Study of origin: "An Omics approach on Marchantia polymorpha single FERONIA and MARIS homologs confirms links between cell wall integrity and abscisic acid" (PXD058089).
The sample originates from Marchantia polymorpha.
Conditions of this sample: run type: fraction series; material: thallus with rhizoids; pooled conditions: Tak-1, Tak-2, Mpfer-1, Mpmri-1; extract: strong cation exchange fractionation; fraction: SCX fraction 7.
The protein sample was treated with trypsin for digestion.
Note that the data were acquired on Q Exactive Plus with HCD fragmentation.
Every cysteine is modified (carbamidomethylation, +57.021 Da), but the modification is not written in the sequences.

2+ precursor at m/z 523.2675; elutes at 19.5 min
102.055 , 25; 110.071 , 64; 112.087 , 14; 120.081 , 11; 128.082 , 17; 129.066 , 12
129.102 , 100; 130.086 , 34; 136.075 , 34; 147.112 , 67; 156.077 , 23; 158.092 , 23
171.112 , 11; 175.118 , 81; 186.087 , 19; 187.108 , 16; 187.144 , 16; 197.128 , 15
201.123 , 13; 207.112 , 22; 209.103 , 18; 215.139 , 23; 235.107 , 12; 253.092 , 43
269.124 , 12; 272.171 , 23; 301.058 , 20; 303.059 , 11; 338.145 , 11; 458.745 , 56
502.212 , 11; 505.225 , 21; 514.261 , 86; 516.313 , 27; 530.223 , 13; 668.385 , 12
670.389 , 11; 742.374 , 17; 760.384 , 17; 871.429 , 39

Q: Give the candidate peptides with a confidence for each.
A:
1. EREDLVER (99%)

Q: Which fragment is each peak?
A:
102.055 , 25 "a1"; 110.071 , 64 "unknown"; 112.087 , 14 "immonium R-NH3"; 120.081 , 11 "unknown"; 128.082 , 17 "unknown"; 129.066 , 12 "unknown"
129.102 , 100 "unknown"; 130.086 , 34 "unknown"; 136.075 , 34 "unknown"; 147.112 , 67 "unknown"; 156.077 , 23 "unknown"; 158.092 , 23 "y1-NH3"
171.112 , 11 "unknown"; 175.118 , 81 "y1"; 186.087 , 19 "unknown"; 187.108 , 16 "unknown"; 187.144 , 16 "unknown"; 197.128 , 15 "unknown"
201.123 , 13 "unknown"; 207.112 , 22 "unknown"; 209.103 , 18 "unknown"; 215.139 , 23 "unknown"; 235.107 , 12 "unknown"; 253.092 , 43 "unknown"
269.124 , 12 "b2-NH3"; 272.171 , 23 "unknown"; 301.058 , 20 "unknown"; 303.059 , 11 "unknown"; 338.145 , 11 "unknown"; 458.745 , 56 "y7^2+"
502.212 , 11 "unknown"; 505.225 , 21 "unknown"; 514.261 , 86 "precursor-H2O^2+"; 516.313 , 27 "y4"; 530.223 , 13 "b4"; 668.385 , 12 "unknown"
670.389 , 11 "unknown"; 742.374 , 17 "b6"; 760.384 , 17 "y6"; 871.429 , 39 "b7"

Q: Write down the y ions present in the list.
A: y1, y4, y6 and y7.

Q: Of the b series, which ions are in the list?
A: b4, b6 and b7.

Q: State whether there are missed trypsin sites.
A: The missed-cleavage count is 1, with no cut after R2.

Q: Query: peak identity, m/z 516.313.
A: The peak at m/z 516.313 comes from y4, that is, the last 4 residues (LVER), charge 1+.